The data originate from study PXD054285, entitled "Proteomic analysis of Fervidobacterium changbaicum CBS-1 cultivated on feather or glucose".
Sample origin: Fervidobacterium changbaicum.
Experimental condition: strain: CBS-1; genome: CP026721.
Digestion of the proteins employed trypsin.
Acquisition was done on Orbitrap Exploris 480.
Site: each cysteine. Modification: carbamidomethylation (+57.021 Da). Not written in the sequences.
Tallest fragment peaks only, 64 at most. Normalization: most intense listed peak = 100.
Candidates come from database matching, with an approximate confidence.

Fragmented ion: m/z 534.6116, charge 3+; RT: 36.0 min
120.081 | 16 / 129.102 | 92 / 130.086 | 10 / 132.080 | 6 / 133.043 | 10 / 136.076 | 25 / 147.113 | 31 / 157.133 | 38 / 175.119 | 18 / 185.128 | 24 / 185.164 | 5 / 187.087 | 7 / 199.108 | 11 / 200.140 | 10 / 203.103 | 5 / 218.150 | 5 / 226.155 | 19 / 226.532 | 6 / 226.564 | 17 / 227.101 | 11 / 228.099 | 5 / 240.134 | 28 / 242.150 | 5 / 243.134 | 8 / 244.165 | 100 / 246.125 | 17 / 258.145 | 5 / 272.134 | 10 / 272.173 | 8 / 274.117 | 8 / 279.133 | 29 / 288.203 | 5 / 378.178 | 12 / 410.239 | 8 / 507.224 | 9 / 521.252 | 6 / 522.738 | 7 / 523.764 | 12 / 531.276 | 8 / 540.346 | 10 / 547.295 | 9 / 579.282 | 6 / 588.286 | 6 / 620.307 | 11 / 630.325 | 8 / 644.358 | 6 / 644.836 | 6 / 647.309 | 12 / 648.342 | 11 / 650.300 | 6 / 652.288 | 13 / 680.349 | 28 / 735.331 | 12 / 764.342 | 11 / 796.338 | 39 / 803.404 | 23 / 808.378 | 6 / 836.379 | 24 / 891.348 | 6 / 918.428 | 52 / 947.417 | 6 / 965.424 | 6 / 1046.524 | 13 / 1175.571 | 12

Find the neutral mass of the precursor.
Mass (neutral) 1600.813 Da, computed as (m/z − 1.00728) × 3.

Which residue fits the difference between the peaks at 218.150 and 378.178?
The step is 160.028; cysteine (C) with carbamidomethylation has residue mass 160.031 and matches it.

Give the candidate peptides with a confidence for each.
  AKVLQPETDLECAK (99%)

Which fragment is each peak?
129.102 → y1-H2O
130.086 → y1-NH3
133.043 → Imm-C(cam)
147.113 → y1
200.140 → b2
218.150 → y2
378.178 → y3
507.224 → y4
522.738 → y9-H2O++
540.346 → b5
620.307 → y5
735.331 → y6
836.379 → y7
947.417 → y8-H2O
965.424 → y8

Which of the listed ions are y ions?
y1, y2, y3, y4, y5, y6, y7 and y8.

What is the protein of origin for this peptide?
Ferredoxin (CBS1_07995, A0ABX5QT23), residues 32 to 45.

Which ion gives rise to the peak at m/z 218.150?
Identity of m/z 218.150: y2 - the last 2 residues (AK), charge 1+.